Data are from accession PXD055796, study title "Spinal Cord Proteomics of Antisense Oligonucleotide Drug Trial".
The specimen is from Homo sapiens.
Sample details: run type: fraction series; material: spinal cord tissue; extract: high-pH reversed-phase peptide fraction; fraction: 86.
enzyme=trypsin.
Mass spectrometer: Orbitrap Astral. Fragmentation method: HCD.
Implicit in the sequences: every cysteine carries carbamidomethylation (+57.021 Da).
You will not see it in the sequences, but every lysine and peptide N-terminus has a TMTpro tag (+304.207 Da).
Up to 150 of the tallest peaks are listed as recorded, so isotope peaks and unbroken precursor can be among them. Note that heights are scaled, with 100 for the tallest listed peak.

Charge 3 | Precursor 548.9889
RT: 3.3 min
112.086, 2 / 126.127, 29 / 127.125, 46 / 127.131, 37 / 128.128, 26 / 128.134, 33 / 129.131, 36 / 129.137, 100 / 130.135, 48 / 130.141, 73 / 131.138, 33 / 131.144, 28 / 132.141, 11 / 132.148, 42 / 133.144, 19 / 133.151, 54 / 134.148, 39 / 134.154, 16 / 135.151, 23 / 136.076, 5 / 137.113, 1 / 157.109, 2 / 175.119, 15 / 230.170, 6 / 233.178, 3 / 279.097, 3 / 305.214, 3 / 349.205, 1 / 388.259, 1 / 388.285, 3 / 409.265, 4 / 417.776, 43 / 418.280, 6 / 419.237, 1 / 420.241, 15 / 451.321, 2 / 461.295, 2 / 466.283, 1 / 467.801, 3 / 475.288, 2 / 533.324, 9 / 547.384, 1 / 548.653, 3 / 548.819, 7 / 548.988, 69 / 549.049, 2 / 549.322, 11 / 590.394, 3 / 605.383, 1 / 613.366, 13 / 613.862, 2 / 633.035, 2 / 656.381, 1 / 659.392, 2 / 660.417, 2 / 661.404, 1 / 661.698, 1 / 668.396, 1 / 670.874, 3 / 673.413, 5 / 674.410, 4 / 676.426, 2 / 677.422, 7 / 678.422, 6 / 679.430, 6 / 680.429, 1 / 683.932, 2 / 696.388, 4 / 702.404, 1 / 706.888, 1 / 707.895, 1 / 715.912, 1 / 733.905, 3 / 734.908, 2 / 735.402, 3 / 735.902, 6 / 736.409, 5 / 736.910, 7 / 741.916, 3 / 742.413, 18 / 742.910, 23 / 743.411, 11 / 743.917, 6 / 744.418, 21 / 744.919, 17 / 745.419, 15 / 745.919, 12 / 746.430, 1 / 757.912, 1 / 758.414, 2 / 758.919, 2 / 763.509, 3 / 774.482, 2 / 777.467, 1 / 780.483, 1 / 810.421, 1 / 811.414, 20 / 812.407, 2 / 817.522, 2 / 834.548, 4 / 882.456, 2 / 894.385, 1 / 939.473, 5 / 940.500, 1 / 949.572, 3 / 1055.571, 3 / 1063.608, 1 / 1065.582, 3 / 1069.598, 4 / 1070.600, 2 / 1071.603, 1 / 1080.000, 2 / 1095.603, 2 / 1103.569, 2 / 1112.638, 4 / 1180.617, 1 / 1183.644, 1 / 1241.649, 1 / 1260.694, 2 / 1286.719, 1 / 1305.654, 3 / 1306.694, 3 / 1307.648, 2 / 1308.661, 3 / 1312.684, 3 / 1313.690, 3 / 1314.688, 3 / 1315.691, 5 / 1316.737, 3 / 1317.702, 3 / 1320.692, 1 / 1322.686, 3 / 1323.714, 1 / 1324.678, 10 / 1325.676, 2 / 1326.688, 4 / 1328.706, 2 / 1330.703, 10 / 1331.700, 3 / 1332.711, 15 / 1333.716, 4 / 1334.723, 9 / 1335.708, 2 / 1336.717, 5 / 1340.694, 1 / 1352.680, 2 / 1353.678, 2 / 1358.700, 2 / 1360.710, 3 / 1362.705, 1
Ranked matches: {"DLYDAGVKR": "99%"}
Elemental formula: C61[13C]14H123N15[15N]4O21
Theoretical neutral mass: 1643.9492 Da
Error: -2.6 ppm
Matched intensity: 71%
Backbone bonds with an ion: 7 of 8
Precursor neutral mass: 1643.945 Da
Order not shown by the fragments: V7-K8
Peak assignments: 129.137 = reporter, 130.141 = reporter, 548.988 = parent 3+, 133.151 = reporter, 130.135 = reporter, 127.125 = reporter, 417.776 = y5 2+, 132.148 = reporter, 134.148 = reporter, 127.131 = reporter, 129.131 = reporter, 131.138 = reporter, 128.134 = reporter, 126.127 = reporter, 131.144 = reporter, 128.128 = reporter, 135.151 = reporter, 811.414 = b4, 133.144 = reporter, 134.154 = reporter, 175.119 = y1, 420.241 = b1, 613.366 = y8 2+, 132.141 = reporter, 549.322 = parent 3+ iso1, 533.324 = b2, 418.280 = y5 2+ iso1, 939.473 = b6, 136.076 = imm(Y), 834.548 = y5, 409.265 = y5-NH3 2+, 696.388 = b3, 1112.638 = y7, 305.214 = tag ion, 949.572 = y6, 590.394 = y2-NH3, 763.509 = y4, 157.109 = y1-H2O, 882.456 = b5, 613.862 = y8 2+ iso1, 1095.603 = y7-NH3, 112.086 = imm(R-NH3), 475.288 = y6 2+, 817.522 = y5-NH3, 668.396 = a3, 466.283 = y6-H2O 2+